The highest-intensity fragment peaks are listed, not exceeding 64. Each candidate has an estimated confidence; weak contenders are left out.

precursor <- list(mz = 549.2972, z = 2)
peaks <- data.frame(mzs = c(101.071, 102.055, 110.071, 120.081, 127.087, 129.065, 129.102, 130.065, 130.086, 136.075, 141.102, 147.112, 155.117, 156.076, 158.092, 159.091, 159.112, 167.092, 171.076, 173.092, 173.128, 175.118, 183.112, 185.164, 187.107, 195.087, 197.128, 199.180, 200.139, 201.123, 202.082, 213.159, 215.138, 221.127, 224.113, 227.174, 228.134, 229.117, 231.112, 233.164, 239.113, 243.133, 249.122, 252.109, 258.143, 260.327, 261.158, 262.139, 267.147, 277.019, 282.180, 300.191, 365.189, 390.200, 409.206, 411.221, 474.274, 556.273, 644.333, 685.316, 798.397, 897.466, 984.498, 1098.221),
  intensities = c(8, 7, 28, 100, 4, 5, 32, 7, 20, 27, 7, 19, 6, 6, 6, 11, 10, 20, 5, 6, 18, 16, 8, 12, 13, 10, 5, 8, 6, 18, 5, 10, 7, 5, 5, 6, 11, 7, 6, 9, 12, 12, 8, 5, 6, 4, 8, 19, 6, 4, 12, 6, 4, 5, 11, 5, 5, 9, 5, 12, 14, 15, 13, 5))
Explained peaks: y1 +K = 147.112, y2 +D = 262.139, y3 +F = 409.206, y4 +F = 556.273, y5 +E = 685.316, y6 +L = 798.397, y7 +V = 897.466, y8 +S = 984.498, b2 +LS = 201.123, b3 +V = 300.191, y1-H2O = 129.102, y1-NH3 = 130.086, b2-H2O = 183.112, b3-H2O = 282.180, a2 = 173.128, internal-SV-CO = 159.112, internal-VL-CO = 185.164, internal-SV = 187.107, internal-VL = 213.159, internal-LE-CO = 215.138, internal-LE = 243.133, internal-LEF = 390.200, imm(E) = 102.055, imm(F) = 120.081
Putative peptide: LSVLEFFDK, 99%
Mods: none
Chemical formula: C53H80N10O15
Monoisotopic mass: 1096.5805 Da
Error: -0.6 ppm
Matched intensity: 55%
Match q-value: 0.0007

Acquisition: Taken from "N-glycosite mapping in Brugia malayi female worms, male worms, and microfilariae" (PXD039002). Sample: Brugia malayi. Sample conditions: material: microfilariae; time: microfilariae; treatment: PNGase F deglycosylation in 18O water; extract: total tryptic peptides (no enrichment). Proteins were digested with trypsin. Setup: Q Exactive, HCD.